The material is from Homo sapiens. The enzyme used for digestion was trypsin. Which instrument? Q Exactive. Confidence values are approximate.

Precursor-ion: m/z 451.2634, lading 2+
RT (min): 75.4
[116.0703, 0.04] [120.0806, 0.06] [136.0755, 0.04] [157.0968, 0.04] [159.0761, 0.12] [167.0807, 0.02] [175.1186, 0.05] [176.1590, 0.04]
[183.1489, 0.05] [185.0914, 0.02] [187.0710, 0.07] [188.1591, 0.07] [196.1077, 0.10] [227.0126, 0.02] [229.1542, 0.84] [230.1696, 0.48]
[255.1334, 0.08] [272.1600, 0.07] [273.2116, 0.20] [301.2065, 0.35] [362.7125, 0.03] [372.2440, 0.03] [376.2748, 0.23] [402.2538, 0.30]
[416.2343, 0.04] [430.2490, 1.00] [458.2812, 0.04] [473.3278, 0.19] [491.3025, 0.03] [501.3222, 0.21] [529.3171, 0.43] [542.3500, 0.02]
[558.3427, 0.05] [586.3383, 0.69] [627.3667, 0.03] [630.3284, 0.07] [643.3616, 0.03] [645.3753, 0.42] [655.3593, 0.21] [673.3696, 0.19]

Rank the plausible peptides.
[+229.1629]-AEVGSPL
Estimated confidence: 0.98
Other contenders: -

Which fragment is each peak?
y2 +PL (229.1542), b1 +[+229.1629]-A (301.2065), b2 +E (430.2490), b3 +V (529.3171), b4 +G (586.3383), b5 +S (673.3696), b5-H2O (655.3593), a1 (273.2116), a2 (402.2538), a3 (501.3222), a4 (558.3427), a5 (645.3753), internal VG (157.0968), internal SP-H2O (167.0807), internal SP (185.0914), cleaved tag (230.1696)

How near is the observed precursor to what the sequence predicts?
The m/z calculates to 451.2632, so the error is +0.3 ppm.

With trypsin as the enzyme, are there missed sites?
Count: 0.